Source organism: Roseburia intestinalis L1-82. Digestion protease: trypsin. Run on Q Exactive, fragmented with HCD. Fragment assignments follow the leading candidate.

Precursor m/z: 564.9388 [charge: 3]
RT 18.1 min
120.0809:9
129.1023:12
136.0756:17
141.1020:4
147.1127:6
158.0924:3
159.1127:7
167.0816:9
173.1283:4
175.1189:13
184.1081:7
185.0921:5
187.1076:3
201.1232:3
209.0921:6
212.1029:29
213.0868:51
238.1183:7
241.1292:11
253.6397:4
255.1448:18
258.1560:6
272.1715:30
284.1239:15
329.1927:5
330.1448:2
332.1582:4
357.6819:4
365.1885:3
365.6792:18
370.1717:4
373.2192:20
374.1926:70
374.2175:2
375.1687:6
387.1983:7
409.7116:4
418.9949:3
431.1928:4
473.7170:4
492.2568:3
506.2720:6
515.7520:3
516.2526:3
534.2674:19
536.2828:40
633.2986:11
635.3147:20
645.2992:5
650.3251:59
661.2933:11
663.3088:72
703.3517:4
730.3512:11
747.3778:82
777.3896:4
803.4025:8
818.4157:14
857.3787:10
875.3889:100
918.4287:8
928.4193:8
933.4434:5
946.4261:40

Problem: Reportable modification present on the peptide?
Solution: Nope.

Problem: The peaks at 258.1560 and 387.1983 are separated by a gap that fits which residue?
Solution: Subtraction gives 129.0423, which matches the residue mass of glutamate (E) (129.0426).

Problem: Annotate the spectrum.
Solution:
y1+: 175.1189
y2+: 272.1715
y3+: 373.2192
y4+: 536.2828
y5+: 650.3251
y6+: 747.3778
y6++: 374.1926
y7+: 818.4157
y7++: 409.7116
y8+: 933.4434
y9++: 515.7520
b2+: 258.1560
b3+: 387.1983
b4+: 534.2674
b5+: 663.3088
b5++: 332.1582
b7+: 875.3889
b8+: 946.4261
b8++: 473.7170
y1-NH3+: 158.0924
y2-NH3+: 255.1448
y5-NH3+: 633.2986
y6-NH3+: 730.3512
y6-H2O++: 365.1885
y6-NH3++: 365.6792
b2-NH3+: 241.1292
b3-NH3+: 370.1717
b4-H2O+: 516.2526
b5-H2O+: 645.2992
b7-H2O+: 857.3787
b8-H2O+: 928.4193
a4+: 506.2720
a5+: 635.3147
a8+: 918.4287
internal-PN-CO: 184.1081
internal-PD-CO: 185.0921
internal-PN: 212.1029
internal-PD: 213.0868
internal-PDA: 284.1239
internal-PNY: 375.1687
immonium F: 120.0809
immonium Y: 136.0756

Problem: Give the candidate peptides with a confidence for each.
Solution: TREFEPDAPNYTPR
Confidence in the match: almost certain

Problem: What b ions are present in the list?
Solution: b2, b3, b4, b5, b7 and b8.

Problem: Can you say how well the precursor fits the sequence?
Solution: The calculated m/z comes out at 564.9374, for an error of +2.5 ppm.